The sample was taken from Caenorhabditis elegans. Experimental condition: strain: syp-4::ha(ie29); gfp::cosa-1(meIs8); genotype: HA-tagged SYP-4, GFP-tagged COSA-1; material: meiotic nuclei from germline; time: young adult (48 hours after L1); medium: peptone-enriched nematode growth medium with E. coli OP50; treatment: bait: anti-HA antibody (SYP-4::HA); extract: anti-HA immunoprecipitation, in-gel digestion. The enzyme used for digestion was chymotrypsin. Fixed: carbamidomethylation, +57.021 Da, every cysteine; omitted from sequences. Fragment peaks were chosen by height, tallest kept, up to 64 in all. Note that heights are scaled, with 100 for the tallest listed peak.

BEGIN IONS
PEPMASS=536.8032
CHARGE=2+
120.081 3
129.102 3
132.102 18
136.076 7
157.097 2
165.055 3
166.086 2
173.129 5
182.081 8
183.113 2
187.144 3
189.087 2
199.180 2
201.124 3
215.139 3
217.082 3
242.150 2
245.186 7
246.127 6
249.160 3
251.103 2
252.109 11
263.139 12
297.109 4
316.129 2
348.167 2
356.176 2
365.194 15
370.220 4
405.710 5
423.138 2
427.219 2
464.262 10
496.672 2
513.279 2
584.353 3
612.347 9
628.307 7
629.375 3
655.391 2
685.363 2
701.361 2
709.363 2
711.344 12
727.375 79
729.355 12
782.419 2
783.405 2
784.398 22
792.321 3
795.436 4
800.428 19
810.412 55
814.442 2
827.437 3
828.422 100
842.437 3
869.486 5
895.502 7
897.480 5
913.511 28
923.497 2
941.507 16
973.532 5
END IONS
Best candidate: VGGRLEDTIL
Probability correct: 0.99
Modifications: none
Chemical formula: C46H81N13O16
Calculated mass: 1071.5924 Da
Precursor mass error: -0.5 ppm
Bond coverage: 7 of 9
Species: Caenorhabditis elegans
What each peak is:
828.422: b8
727.375: b7
810.412: b8-H2O
913.511: a9
800.428: a8
132.102: y1
941.507: b9
612.347: b6
245.186: y2
405.710: b8-H2O 2+
973.532: y9
370.220: b4
129.102: a2
187.144: int. TI-CO
584.353: a6
215.139: int. TI
217.082: int. DT
709.363: b7-H2O
157.097: b2
189.087: int. DT-CO
923.497: b9-H2O